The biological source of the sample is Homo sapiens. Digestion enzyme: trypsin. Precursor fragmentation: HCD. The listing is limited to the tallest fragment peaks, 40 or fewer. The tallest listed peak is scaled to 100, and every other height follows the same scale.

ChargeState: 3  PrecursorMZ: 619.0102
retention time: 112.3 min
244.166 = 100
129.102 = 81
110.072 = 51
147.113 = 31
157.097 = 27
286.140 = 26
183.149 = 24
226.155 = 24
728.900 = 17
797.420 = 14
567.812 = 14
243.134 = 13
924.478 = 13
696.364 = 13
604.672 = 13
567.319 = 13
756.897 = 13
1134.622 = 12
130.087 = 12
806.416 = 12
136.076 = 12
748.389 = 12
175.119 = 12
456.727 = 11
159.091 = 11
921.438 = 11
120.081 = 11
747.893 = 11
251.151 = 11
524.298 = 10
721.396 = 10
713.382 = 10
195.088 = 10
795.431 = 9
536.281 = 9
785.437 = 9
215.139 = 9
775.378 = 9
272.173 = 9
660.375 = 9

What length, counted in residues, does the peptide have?
16 residues in total.

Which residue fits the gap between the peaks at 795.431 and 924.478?
The gap comes to 129.047. The residue that fits is glutamate (E), residue mass 129.043.

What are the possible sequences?
(+43.01)-IELHGKPIEVEHSVPK [near certain]

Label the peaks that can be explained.
110.072: imm(H)
129.102: a1
130.087: y1-NH3
147.113: y1
157.097: b1
195.088: internal HG
215.139: internal EL-CO
226.155: y2-H2O
243.134: internal EL
244.166: y2
251.151: internal LH
286.140: b2
536.281: b4
567.319: y5
567.812: y10²⁺
660.375: y12²⁺
696.364: y6
713.382: b12²⁺
721.396: b6
728.900: y13²⁺
747.893: b13-H2O²⁺
748.389: b13-NH3²⁺
756.897: b13²⁺
785.437: y14²⁺
795.431: y7
797.420: b14-H2O²⁺
806.416: b14²⁺
924.478: y8
1134.622: y10

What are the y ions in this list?
y1, y2, y5, y6, y7, y8, y10, y12, y13 and y14.

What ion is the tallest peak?
m/z 244.166 is identified as y2, representing the last 2 residues (PK), charge 1+.

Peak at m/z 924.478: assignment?
m/z 924.478 is assigned as y8, that is, the last 8 residues (EVEHSVPK), charge 1+.